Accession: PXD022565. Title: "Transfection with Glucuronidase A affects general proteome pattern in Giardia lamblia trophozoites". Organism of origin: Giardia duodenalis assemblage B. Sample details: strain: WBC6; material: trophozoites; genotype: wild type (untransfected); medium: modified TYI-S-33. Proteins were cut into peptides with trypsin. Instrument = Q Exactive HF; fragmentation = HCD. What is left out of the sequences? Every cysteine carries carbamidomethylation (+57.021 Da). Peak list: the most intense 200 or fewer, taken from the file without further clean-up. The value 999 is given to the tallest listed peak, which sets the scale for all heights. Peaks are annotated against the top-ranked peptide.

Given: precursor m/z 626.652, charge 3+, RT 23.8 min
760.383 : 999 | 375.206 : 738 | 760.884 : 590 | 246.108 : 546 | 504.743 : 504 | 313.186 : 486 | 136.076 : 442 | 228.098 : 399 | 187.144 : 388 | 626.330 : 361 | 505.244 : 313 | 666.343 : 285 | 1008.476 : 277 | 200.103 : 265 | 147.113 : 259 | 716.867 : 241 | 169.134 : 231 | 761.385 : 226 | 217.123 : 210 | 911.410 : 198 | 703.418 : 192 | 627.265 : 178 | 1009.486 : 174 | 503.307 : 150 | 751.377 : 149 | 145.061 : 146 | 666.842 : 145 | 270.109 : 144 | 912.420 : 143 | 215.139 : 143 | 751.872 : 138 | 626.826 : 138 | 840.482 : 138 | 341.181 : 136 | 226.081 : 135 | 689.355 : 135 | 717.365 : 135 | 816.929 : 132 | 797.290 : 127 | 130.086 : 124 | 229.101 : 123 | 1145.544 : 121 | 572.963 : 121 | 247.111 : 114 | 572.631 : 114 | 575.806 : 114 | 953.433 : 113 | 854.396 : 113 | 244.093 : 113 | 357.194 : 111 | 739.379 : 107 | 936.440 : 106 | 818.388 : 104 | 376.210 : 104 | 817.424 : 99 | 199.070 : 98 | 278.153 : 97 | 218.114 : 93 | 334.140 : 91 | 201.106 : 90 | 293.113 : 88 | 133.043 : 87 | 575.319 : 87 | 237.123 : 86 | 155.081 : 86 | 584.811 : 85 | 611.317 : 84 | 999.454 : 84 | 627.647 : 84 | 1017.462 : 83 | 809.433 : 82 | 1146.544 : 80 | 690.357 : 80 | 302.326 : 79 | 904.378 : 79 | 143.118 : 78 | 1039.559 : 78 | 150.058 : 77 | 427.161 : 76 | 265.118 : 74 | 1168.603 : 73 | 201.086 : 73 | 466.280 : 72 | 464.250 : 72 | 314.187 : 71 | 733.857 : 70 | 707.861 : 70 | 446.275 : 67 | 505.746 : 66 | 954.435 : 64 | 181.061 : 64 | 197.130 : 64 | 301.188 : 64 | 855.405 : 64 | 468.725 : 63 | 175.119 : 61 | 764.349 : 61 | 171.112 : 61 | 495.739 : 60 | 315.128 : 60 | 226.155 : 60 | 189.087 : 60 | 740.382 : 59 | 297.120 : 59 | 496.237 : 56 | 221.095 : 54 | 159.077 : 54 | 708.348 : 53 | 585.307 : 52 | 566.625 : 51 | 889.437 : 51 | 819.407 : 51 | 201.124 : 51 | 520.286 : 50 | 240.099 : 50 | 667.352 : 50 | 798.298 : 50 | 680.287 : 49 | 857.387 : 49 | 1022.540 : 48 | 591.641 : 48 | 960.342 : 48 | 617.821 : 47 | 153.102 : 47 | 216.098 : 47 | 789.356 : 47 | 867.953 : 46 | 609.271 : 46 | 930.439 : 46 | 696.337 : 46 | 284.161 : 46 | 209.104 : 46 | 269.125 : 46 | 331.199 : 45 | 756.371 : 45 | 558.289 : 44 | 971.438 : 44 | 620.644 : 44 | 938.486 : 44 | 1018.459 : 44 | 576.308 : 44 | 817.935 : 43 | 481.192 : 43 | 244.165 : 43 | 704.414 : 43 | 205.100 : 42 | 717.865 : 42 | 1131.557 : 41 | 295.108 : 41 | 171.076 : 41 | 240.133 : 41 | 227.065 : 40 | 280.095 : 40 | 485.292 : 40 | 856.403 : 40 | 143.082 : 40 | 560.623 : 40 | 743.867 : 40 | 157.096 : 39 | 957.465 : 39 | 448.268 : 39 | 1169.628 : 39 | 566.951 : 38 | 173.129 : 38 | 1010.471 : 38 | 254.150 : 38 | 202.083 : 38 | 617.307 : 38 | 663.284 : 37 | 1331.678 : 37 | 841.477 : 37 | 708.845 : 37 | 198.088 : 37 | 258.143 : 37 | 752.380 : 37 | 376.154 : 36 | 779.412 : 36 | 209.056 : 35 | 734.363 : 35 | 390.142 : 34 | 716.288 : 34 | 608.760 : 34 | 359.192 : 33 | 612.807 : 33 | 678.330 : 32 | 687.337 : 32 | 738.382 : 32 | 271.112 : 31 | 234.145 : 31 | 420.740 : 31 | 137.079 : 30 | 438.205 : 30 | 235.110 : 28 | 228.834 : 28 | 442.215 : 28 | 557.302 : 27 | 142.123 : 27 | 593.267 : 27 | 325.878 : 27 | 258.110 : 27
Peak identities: [(147.11, "y1"), (278.15, "y2"), (375.21, "y3"), (703.42, "y6"), (840.48, "y7"), (420.74, "y7++"), (520.29, "y9++"), (584.81, "y10++"), (1331.68, "y11"), (666.34, "y11++"), (716.87, "y12++"), (760.38, "y13++"), (816.93, "y14++"), (145.06, "b2"), (246.11, "b3"), (359.19, "b4"), (130.09, "y1-NH3"), (357.19, "y3-H2O"), (485.29, "y4-H2O"), (1022.54, "y9-NH3"), (575.81, "y10-H2O++"), (707.86, "y12-H2O++"), (708.35, "y12-NH3++"), (751.38, "y13-H2O++"), (228.10, "b3-H2O"), (341.18, "b4-H2O"), (743.87, "b14-NH3++"), (218.11, "a3"), (331.20, "a4"), (620.64, "precursor-H2O+++"), (159.08, "int(GT)"), (171.08, "int(ST-H2O)"), (173.13, "int(IS-CO)"), (187.14, "int(TI-CO)"), (189.09, "int(ST)"), (197.13, "int(TI-H2O)"), (200.10, "int(QA)"), (201.11, "int(PM-CO)"), (201.12, "int(IS)"), (209.10, "int(AH)"), (215.14, "int(TI)"), (226.16, "int(KP)"), (229.10, "int(PM)"), (237.12, "int(TY-CO)"), (240.10, "int(EQ-H2O)"), (258.11, "int(EQ)"), (265.12, "int(TY)"), (293.11, "int(YE)"), (466.28, "int(HSIK)"), (481.19, "int(STYE)"), (136.08, "immonium Y"), (137.08, "immonium Y iso1"), (247.11, "b3 iso1"), (376.21, "y3 iso1"), (576.31, "y10-H2O++ iso1"), (666.84, "y11++ iso1"), (708.85, "y12-NH3++ iso1"), (717.37, "y12++ iso1"), (717.87, "y12++ iso2"), (751.87, "y13-H2O++ iso1"), (752.38, "y13-H2O++ iso2"), (760.88, "y13++ iso1"), (761.39, "y13++ iso2"), (817.42, "y14++ iso1")]
Call: SGTISTYEQAHSIKPMK
Assignment confidence: firm, 99%
Mods: none; Chemical formula: C81H132N22O27S; Explained intensity: 47%; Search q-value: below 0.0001; Source protein: Protein Translation Elongation factor 2 (EF-2) (QR46_1356, A0A132NX19); Organism: Giardia duodenalis; Precursor neutral mass: 1876.934 Da; Residues whose order the peaks leave open: S1-G2, Q9-A10, S12-K14